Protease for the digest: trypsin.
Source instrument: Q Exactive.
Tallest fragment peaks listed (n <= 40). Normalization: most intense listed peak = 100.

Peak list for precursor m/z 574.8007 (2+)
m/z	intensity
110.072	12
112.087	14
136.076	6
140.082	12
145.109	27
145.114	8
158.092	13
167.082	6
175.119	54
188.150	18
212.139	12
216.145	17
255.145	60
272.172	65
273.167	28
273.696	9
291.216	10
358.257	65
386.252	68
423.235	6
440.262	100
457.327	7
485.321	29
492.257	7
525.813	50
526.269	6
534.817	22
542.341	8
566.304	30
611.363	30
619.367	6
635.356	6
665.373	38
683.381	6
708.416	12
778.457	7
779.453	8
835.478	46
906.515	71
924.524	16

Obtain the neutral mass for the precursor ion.
First m/z − 1.00728, then × 2: 1147.587 Da.

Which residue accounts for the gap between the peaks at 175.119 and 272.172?
The match is proline (P): gap 97.053, residue mass 97.053.

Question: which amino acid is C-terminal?
That is arginine (R).

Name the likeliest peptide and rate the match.
- [iTRAQ4plex]-AGIVGS[Phospho]PAPR (prob. 99%)

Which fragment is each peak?
112.087 is immonium R-NH3 | 145.109 is tag ion | 158.092 is y1-NH3 | 175.119 is y1 | 188.150 is a1 | 216.145 is b1 | 255.145 is y2-NH3 | 272.172 is y2 | 273.167 is b2 | 358.257 is a3 | 386.252 is b3 | 423.235 is y4-NH3 | 440.262 is y4 | 457.327 is a4 | 485.321 is b4 | 525.813 is precursor-H3PO4++ | 542.341 is b5 | 566.304 is y6-H3PO4 | 611.363 is b6-H3PO4 | 665.373 is y7-H3PO4 | 708.416 is b7-H3PO4 | 778.457 is y8-H3PO4 | 779.453 is b8-H3PO4 | 835.478 is y9-H3PO4

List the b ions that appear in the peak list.
b1, b2, b3, b4 and b5.

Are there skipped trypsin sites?
There are none.